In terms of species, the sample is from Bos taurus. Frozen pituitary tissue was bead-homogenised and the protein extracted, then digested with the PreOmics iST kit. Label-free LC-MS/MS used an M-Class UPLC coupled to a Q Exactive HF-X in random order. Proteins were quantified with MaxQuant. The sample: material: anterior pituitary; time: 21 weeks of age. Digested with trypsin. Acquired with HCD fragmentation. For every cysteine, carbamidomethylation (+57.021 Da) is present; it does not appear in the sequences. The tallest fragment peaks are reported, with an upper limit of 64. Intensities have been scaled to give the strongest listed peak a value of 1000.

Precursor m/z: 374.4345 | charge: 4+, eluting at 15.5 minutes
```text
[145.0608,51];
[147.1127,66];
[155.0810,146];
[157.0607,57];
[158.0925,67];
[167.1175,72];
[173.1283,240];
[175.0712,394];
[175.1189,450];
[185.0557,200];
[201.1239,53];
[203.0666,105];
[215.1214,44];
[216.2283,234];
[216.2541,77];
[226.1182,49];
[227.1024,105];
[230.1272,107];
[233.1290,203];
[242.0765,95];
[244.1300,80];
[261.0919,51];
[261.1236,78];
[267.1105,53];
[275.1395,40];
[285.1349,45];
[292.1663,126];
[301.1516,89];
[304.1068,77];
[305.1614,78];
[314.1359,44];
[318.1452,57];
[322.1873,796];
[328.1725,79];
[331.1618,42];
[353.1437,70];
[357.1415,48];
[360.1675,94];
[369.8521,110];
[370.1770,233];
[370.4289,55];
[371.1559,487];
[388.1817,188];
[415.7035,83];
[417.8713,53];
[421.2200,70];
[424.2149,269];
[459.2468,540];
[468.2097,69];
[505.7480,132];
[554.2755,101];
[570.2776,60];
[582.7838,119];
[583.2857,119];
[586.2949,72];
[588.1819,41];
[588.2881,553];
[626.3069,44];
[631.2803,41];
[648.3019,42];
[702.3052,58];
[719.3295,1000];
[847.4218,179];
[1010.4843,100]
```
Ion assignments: 175.1189: y1 | 322.1873: y2 | 459.2468: y3 | 230.1272: y3++ | 588.2881: y4 | 719.3295: y5 | 360.1675: y5++ | 847.4218: y6 | 424.2149: y6++ | 1010.4843: y7 | 505.7480: y7++ | 554.2755: y8++ | 369.8521: y8+++ | 582.7838: y9++ | 626.3069: y10++ | 417.8713: y10+++ | 244.1300: b2 | 331.1618: b3 | 388.1817: b4 | 648.3019: b6 | 158.0925: y1-NH3 | 305.1614: y2-NH3 | 570.2776: y4-H2O | 702.3052: y5-NH3 | 415.7035: y6-NH3++ | 226.1182: b2-H2O | 227.1024: b2-NH3 | 314.1359: b3-NH3 | 371.1559: b4-NH3 | 468.2097: b5-NH3 | 631.2803: b6-NH3 | 370.1770: prec-NH3++++ | 145.0608: internal SG | 155.0810: internal GP | 175.0712: internal DS-CO | 185.0557: internal DS-H2O | 203.0666: internal DS | 233.1290: internal PY-CO | 261.0919: internal ME | 261.1236: internal PY | 267.1105: internal EH | 285.1349: internal HF | 292.1663: internal YK | 318.1452: internal GPY | 357.1415: internal DSGP | 370.4289: prec-NH3++++ iso1 | 583.2857: y9++ iso1
Rank 1: KDSGPYKMEHFR (high)
PTMs: none
Monoisotopic mass: 1493.7085 Da
Intensity explained: 85%
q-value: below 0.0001
From protein: Pro-opiomelanocortin (POMC, P01190)
Precursor neutral mass: 1493.709 Da
Stretches of unproven order: K1-D2